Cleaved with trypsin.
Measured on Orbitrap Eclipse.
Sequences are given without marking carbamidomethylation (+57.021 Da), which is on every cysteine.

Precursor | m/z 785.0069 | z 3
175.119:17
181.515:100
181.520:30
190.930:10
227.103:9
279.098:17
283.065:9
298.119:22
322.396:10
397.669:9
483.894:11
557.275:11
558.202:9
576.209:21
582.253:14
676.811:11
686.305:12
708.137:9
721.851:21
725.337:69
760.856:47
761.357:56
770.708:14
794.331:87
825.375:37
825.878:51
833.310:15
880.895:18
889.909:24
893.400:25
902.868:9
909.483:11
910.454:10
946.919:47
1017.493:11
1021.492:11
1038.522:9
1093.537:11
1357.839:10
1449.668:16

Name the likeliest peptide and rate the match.
(pyro)-QWYDQEAPEMAKVPDYEDR, 99%

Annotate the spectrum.
175.119 -> y1+ | 582.253 -> y4+ | 794.331 -> y6+ | 397.669 -> y6++ | 893.400 -> y7+ | 1021.492 -> y8+ | 676.811 -> y11++ | 1449.668 -> y12+ | 725.337 -> y12++ | 760.856 -> y13++ | 825.375 -> y14++ | 946.919 -> y16++ | 298.119 -> b2+ | 576.209 -> b4+ | 833.310 -> b6+ | 880.895 -> y15-NH3++ | 558.202 -> b4-H2O+ | 227.103 -> internal PE | 279.098 -> internal YD | 557.275 -> internal PEMAK | 761.357 -> y13++ iso1 | 825.878 -> y14++ iso1

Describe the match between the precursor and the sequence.
Computed m/z 785.0074, giving -0.7 ppm error.

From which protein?
Dynein gamma chain, flagellar outer arm (ODA2, Q39575), residues 3817 to 3835 (other genes whose proteins hold it: 1).